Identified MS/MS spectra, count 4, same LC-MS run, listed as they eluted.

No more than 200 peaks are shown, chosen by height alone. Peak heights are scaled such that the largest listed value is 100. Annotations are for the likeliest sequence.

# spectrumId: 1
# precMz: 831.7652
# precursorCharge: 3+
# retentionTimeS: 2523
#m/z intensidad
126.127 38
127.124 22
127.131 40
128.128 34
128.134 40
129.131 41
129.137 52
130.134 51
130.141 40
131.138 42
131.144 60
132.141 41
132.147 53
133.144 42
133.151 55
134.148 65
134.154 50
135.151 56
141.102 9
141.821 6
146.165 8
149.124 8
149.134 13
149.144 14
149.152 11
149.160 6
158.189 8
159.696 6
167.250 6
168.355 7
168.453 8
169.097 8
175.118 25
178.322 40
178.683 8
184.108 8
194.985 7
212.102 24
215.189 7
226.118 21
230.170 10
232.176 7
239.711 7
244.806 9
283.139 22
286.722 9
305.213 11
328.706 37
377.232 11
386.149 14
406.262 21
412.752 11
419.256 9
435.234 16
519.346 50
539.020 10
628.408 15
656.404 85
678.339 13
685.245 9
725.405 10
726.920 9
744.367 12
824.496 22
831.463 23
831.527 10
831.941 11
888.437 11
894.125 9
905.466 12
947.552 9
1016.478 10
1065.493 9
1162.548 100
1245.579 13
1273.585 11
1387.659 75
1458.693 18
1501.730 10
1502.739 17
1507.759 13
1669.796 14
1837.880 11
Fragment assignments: {"175.118": "y1", "678.339": "y6", "905.466": "y8", "1065.493": "y9", "1162.548": "y10", "1387.659": "y12", "1458.693": "y13", "1669.796": "y15", "1837.880": "y17", "406.262": "b1", "519.346": "b2", "656.404": "b3", "328.706": "b3++", "377.232": "b4++", "824.496": "b5", "412.752": "b5++", "888.437": "y8-NH3", "1273.585": "y11-NH3", "628.408": "a3", "141.102": "int. PA-CO", "169.097": "int. PA", "184.108": "int. PN-CO", "212.102": "int. PN", "226.118": "int. PQ", "283.139": "int. APN", "386.149": "int. QPC[Carbamidomethyl]", "305.213": "intact tag", "126.127": "reporter", "127.124": "reporter", "127.131": "reporter", "128.128": "reporter", "128.134": "reporter", "129.131": "reporter", "129.137": "reporter", "130.134": "reporter", "130.141": "reporter", "131.138": "reporter", "131.144": "reporter", "132.141": "reporter", "132.147": "reporter", "133.144": "reporter", "133.151": "reporter", "134.148": "reporter", "134.154": "reporter", "135.151": "reporter"}
Suggested sequence: [TMTpro]-TLHPAPNAPQPC[Carbamidomethyl]QVSSLSER
Match confidence: 0.99
Formula: C100[13C]7H174N30[15N]2O34S
Observed mass: 2492.274 Da

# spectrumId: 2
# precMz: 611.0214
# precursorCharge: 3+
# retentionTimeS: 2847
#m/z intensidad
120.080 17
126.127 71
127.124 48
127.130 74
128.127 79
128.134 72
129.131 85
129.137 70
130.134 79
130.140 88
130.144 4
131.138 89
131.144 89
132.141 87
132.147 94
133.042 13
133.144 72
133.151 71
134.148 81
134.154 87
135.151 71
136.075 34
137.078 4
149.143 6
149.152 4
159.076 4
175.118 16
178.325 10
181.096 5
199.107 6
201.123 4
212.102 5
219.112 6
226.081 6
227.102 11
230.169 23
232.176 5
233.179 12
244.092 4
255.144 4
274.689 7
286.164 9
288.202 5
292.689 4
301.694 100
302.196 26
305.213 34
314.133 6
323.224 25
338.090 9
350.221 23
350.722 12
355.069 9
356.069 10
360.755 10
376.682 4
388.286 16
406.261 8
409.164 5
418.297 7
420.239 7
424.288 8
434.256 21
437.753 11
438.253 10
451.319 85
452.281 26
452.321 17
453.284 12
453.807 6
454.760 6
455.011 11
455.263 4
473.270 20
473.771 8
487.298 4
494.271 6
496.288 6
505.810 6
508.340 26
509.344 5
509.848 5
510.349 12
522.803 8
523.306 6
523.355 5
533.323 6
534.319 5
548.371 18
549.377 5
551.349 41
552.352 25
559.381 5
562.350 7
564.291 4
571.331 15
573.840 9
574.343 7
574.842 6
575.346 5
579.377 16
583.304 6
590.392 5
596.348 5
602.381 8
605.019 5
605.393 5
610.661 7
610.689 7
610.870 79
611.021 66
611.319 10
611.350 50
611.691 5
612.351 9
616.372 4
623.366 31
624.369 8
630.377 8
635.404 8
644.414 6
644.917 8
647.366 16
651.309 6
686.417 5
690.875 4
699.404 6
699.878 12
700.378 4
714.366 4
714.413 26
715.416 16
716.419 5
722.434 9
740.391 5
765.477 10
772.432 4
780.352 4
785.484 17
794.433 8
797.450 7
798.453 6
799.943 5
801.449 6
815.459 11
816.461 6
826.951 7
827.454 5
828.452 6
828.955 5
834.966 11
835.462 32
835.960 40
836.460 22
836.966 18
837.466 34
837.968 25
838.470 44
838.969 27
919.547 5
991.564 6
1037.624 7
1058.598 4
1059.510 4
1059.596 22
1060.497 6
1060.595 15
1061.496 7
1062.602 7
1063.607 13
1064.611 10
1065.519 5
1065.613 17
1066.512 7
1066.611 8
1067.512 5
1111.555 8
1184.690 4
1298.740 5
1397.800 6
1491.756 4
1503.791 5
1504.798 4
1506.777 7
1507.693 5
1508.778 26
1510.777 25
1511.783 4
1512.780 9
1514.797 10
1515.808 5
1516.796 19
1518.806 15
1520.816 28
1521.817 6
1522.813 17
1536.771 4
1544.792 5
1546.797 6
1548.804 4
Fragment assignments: {"451.319": "y1", "360.755": "y3++", "1037.624": "y6", "1184.690": "y7", "1298.740": "y8", "1397.800": "y9", "699.404": "y9++", "434.256": "b1", "533.323": "b2", "647.366": "b3", "794.433": "b4", "1111.555": "b7", "690.875": "b9++", "590.392": "y2-NH3", "919.547": "y5-NH3", "406.261": "a1", "605.019": "prec-H2O+++", "611.021": "prec+++", "120.080": "imm F", "305.213": "intact tag", "126.127": "reporter", "127.124": "reporter", "127.130": "reporter", "128.127": "reporter", "128.134": "reporter", "129.131": "reporter", "129.137": "reporter", "130.134": "reporter", "130.140": "reporter", "130.144": "reporter", "131.138": "reporter", "131.144": "reporter", "132.141": "reporter", "132.147": "reporter", "133.144": "reporter", "133.151": "reporter", "134.148": "reporter", "134.154": "reporter", "135.151": "reporter", "452.321": "y1 iso1"}
Suggested sequence: [TMTpro]-EVNFTSELRK[TMTpro]
Match confidence: 0.90
Formula: C69[13C]14H137N17[15N]4O24
Observed mass: 1830.042 Da

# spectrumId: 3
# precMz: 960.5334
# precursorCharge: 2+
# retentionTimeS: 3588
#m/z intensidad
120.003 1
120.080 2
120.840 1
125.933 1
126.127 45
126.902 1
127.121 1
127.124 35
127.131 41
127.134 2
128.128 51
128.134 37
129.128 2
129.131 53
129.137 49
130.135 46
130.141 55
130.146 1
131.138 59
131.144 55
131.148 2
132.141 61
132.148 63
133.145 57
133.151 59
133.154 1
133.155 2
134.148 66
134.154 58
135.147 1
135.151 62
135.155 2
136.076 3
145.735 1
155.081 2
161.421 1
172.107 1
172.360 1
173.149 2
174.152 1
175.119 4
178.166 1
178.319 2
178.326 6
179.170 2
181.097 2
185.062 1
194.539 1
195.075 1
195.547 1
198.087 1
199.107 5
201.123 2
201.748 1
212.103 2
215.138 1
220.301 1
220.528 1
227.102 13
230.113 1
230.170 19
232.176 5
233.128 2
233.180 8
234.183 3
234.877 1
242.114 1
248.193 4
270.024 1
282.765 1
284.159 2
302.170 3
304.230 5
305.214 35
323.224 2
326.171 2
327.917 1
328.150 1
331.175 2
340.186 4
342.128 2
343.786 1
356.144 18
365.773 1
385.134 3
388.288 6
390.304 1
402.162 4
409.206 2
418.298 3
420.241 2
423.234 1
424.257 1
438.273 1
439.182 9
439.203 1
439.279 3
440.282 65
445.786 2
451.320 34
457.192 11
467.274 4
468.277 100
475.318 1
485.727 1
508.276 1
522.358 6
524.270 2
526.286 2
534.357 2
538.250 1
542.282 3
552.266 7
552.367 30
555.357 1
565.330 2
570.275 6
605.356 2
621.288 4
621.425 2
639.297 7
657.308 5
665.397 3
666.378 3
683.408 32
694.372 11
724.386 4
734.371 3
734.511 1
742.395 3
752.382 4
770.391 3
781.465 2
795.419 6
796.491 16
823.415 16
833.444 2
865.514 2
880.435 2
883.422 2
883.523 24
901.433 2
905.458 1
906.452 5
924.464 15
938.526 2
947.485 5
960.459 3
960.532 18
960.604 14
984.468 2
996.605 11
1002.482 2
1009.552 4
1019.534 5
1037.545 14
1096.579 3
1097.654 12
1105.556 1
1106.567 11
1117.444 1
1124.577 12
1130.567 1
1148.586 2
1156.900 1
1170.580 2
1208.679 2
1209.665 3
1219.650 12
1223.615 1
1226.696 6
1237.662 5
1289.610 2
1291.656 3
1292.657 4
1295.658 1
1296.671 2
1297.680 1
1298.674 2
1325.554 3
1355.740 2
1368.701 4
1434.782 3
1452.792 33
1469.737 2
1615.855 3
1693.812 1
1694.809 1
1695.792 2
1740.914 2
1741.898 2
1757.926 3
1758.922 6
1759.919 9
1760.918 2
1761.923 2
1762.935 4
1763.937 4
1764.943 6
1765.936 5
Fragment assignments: {"451.320": "y1", "552.367": "y2", "683.408": "y3", "796.491": "y4", "883.523": "y5", "996.605": "y6", "1097.654": "y7", "1226.696": "y8", "1355.740": "y9", "1452.792": "y10", "468.277": "b1", "565.330": "b2", "694.372": "b3", "823.415": "b4", "924.464": "b5", "1037.545": "b6", "1124.577": "b7", "1237.662": "b8", "1368.701": "b9", "1469.737": "b10", "534.357": "y2-H2O", "665.397": "y3-H2O", "865.514": "y5-H2O", "1208.679": "y8-H2O", "1209.665": "y8-NH3", "1434.782": "y10-H2O", "906.452": "b5-H2O", "1019.534": "b6-H2O", "1106.567": "b7-H2O", "1219.650": "b8-H2O", "440.282": "a1", "666.378": "a3", "795.419": "a4", "1009.552": "a6", "1096.579": "a7", "960.532": "prec++", "199.107": "int. PE-CO", "201.123": "int. LS", "215.138": "int. TL", "227.102": "int. PE", "284.159": "int. TLS-H2O", "302.170": "int. TLS", "356.144": "int. PEE", "457.192": "int. PEET", "570.275": "int. PEETL", "657.308": "int. PEETLS", "136.076": "imm Y", "305.214": "intact tag", "126.127": "reporter", "127.121": "reporter", "127.124": "reporter", "127.131": "reporter", "127.134": "reporter", "128.128": "reporter", "128.134": "reporter", "129.128": "reporter", "129.131": "reporter", "129.137": "reporter", "130.135": "reporter", "130.141": "reporter", "130.146": "reporter", "131.138": "reporter", "131.144": "reporter", "131.148": "reporter", "132.141": "reporter", "132.148": "reporter", "133.145": "reporter", "133.151": "reporter", "133.154": "reporter", "133.155": "reporter", "134.148": "reporter", "134.154": "reporter", "135.147": "reporter", "135.151": "reporter", "135.155": "reporter"}
Suggested sequence: [TMTpro]-YPEETLSLMTK[TMTpro]
Match confidence: 0.99
Formula: C74[13C]14H144N14[15N]4O26S
Observed mass: 1919.052 Da

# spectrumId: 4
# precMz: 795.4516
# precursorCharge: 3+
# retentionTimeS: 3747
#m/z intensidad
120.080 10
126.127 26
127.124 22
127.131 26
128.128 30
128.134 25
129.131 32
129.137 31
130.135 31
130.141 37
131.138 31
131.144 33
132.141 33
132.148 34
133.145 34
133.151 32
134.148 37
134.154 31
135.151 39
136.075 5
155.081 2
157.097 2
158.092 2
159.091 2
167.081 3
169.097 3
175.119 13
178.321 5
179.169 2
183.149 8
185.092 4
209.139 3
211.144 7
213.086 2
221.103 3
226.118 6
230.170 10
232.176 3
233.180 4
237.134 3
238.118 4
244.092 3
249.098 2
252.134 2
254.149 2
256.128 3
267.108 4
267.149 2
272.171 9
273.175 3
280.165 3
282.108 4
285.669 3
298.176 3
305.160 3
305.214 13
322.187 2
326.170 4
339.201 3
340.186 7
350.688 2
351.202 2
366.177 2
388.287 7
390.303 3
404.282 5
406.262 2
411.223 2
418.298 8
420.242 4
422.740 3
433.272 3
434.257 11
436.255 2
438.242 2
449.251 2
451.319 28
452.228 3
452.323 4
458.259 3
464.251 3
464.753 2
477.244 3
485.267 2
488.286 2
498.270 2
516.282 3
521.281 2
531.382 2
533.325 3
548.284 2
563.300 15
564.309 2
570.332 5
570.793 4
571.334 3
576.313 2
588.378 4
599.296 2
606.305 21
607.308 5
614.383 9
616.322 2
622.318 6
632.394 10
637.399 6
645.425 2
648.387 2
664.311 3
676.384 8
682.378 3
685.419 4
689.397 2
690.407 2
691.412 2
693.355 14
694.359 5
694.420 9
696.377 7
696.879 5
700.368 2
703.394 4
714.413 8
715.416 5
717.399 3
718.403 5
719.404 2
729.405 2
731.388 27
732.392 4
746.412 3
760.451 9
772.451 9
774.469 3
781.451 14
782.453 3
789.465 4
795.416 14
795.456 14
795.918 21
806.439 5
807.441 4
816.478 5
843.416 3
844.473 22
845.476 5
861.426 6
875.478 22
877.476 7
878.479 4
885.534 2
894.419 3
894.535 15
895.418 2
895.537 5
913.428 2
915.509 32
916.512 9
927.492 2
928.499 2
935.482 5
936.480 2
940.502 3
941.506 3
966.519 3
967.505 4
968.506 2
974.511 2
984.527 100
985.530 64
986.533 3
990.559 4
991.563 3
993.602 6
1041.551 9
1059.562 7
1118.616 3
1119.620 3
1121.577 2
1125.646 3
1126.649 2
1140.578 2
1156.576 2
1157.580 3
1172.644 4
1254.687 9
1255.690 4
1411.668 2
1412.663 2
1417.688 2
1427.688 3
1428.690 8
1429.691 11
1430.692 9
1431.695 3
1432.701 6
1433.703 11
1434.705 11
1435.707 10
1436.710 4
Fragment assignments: {"451.319": "y1", "637.399": "y2", "694.420": "y3", "781.451": "y4", "894.535": "y5", "993.602": "y6", "434.257": "b1", "563.300": "b2", "731.388": "b4", "844.473": "b5", "915.509": "b6", "1125.646": "b8", "1254.687": "b9", "696.377": "b10++", "339.201": "y3-NH3++", "406.262": "a1", "703.394": "a4", "816.478": "a5", "795.456": "prec+++", "340.186": "int. PIE", "366.177": "int. EHV", "411.223": "int. EPAI", "477.244": "int. PIEH", "576.313": "int. PIEHV", "689.397": "int. PIEHVL", "159.091": "imm W", "305.214": "intact tag", "126.127": "reporter", "127.124": "reporter", "127.131": "reporter", "128.128": "reporter", "128.134": "reporter", "129.131": "reporter", "129.137": "reporter", "130.135": "reporter", "130.141": "reporter", "131.138": "reporter", "131.144": "reporter", "132.141": "reporter", "132.148": "reporter", "133.145": "reporter", "133.151": "reporter", "134.148": "reporter", "134.154": "reporter", "135.151": "reporter", "452.323": "y1 iso1", "696.879": "b10++ iso1", "732.392": "b4 iso1", "782.453": "y4 iso1", "845.476": "b5 iso1", "895.537": "y5 iso1", "916.512": "b6 iso1", "1126.649": "b8 iso1", "1255.690": "b9 iso1"}
Suggested sequence: [TMTpro]-EEPAIAPIEHVLSGWK[TMTpro]
Match confidence: 0.99
Formula: C98[13C]14H176N22[15N]4O30
Observed mass: 2383.333 Da

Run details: The sample comes from Homo sapiens. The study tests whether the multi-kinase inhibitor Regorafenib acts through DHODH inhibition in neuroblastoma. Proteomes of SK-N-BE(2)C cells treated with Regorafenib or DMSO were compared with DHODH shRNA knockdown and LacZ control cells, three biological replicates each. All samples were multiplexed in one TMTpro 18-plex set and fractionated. Experimental condition: strain: SK-N-BE(2)C; material: cells; medium: DMEM with 10% fetal bovine serum; mixed conditions: Regorafenib vs DMSO vehicle, DHODH shRNA knockdown vs LacZ control; fraction: fraction 7. The sample was digested using trypsin. Fragmentation: HCD; instrument: Orbitrap Fusion Lumos.